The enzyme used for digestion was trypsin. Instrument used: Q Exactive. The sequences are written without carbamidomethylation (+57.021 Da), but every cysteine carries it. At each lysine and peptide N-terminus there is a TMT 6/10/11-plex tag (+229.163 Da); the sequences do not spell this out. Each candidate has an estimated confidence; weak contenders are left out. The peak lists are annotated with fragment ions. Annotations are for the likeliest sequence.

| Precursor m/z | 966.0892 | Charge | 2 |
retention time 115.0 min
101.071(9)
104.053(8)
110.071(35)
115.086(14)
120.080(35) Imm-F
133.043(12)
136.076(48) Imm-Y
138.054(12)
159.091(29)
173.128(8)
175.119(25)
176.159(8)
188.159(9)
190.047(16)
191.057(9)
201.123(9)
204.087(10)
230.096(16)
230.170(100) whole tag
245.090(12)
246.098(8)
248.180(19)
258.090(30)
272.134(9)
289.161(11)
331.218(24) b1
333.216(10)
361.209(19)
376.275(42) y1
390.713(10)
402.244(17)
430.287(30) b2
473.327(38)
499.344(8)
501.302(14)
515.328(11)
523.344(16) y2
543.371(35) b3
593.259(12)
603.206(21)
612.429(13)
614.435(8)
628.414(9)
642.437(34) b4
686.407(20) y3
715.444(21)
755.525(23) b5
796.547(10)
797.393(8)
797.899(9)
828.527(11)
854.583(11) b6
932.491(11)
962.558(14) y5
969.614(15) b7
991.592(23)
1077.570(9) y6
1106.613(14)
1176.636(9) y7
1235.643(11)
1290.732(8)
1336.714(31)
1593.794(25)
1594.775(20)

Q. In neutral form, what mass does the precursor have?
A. It is 1930.164 Da, since (m/z − 1.00728) × 2 gives that value.

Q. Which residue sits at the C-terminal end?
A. The residue is lysine (K).

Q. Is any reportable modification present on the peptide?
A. Yes - deamidation on N7.

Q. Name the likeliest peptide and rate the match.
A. TVLVLVN[+0.9840]YIYFK
Certainty: very strong
Other contenders: n/a

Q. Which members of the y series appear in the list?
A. y1, y2, y3, y5, y6 and y7.

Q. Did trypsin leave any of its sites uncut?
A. None present.